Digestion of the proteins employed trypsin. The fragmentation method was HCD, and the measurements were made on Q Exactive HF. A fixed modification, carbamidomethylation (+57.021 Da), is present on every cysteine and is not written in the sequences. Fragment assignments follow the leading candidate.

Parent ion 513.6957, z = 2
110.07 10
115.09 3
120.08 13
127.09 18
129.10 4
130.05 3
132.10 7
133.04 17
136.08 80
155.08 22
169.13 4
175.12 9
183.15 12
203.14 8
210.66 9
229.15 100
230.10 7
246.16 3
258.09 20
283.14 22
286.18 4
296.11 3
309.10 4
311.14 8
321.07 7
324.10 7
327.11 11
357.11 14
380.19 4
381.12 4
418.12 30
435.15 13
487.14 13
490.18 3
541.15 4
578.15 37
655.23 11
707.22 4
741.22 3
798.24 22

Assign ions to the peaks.
mz,ion
132.10,y1 +L
229.15,y2 +P
286.18,y3 +G
258.09,b2 +CP
418.12,b3 +C
578.15,b4 +C
741.22,b5 +Y
798.24,b6 +G
133.04,a1
230.10,a2
127.09,int GP-CO
155.08,int GP
296.11,int CY-CO
321.07,int CC
324.10,int CY
381.12,int CYG
541.15,int CCYG
136.08,Imm-Y

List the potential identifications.
CPCCYGPL [0.99]

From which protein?
Collagen alpha-3(VI) chain (COL6A3, P12111), residues 2387 to 2394.

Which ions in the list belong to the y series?
y1, y2 and y3.

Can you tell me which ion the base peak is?
What appears at m/z 229.15 is y2, namely the last 2 residues (PL), charge 1+.